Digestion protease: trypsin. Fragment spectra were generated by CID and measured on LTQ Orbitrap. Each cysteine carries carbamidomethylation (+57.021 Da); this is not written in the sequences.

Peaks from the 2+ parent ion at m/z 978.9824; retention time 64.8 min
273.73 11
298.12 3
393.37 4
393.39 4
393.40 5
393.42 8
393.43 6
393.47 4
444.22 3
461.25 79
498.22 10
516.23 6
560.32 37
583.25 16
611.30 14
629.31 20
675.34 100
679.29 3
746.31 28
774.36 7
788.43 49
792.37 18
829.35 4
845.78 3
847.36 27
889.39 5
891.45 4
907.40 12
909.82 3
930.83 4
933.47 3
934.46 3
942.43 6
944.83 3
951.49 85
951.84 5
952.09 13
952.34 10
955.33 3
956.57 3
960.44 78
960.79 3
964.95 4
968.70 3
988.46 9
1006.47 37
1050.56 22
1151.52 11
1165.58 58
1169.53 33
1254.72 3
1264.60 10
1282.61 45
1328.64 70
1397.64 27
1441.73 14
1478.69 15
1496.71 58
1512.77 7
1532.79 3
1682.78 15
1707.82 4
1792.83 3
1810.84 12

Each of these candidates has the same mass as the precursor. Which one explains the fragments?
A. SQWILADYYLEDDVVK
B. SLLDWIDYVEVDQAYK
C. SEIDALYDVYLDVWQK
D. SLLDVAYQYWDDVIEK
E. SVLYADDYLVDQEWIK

Candidate C.

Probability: 99%
Labelled peaks: 675.34 = y5; 951.49 = y7; 461.25 = y3; 1328.64 = y10; 1496.71 = b13; 1165.58 = y9; 788.43 = y6; 1282.61 = b11; 560.32 = y4; 1006.47 = b9; 1169.53 = b10; 1397.64 = b12; 1050.56 = y8; 629.31 = b6; 792.37 = b7; 1682.78 = b14; 1478.69 = b13-H2O; 611.30 = b6-H2O; 1441.73 = y11; 907.40 = b8; 1810.84 = b15; 1151.52 = b10-H2O; 1264.60 = b11-H2O; 498.22 = b5-H2O; 988.46 = b9-H2O; 1512.77 = y12; 774.36 = b7-H2O; 516.23 = b5; 889.39 = b8-H2O; 934.46 = y7-NH3; 933.47 = y7-H2O; 444.22 = y3-NH3; 1792.83 = b15-H2O